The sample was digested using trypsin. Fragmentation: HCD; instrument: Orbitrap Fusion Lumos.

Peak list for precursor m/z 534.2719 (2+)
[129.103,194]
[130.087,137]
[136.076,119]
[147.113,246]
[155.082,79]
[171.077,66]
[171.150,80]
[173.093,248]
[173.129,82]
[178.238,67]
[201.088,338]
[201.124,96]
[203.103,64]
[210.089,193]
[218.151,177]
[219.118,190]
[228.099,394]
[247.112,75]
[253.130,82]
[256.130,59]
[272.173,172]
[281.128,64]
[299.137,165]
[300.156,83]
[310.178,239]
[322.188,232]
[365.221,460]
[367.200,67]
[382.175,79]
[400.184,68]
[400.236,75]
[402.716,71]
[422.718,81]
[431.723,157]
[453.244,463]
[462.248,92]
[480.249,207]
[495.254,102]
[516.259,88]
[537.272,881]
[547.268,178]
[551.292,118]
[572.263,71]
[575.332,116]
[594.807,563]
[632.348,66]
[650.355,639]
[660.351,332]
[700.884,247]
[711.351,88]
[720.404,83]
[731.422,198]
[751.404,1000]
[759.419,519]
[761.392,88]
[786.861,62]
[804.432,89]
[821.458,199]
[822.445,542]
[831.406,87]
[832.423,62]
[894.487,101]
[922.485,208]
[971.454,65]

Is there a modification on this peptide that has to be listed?
Yes. What should be reported: deamidation on N8.

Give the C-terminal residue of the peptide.
Lysine, K.

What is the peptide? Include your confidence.
GSTATLGN[+0.9840]FAK (high)

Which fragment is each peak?
y1-H2O at 129.103; y1-NH3 at 130.087; y1 at 147.113; internal TA-H2O at 155.082; internal TA at 173.093; y2-NH3 at 201.124; y2 at 218.151; b3-H2O at 228.099; b4-H2O at 299.137; y3 at 365.221; y7-H2O^2 at 367.200; b5-H2O at 400.184; y8-H2O^2 at 402.716; y9-H2O^2 at 453.244; y9^2 at 462.248; y4 at 480.249; y5 at 537.272; y6 at 650.355; y7 at 751.404; y8-H2O at 804.432; y8 at 822.445

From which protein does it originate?
Small ribosomal subunit protein uS5 (rps-2, P51403), residues 224 to 234.

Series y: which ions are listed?
y1, y2, y3, y4, y5, y6, y7, y8 and y9.

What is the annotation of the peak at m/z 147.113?
At m/z 147.113 the ion is y1, which denotes the last residue (K), charge 1+.

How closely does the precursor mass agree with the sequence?
We calculate m/z 534.2720, so the error is -0.2 ppm.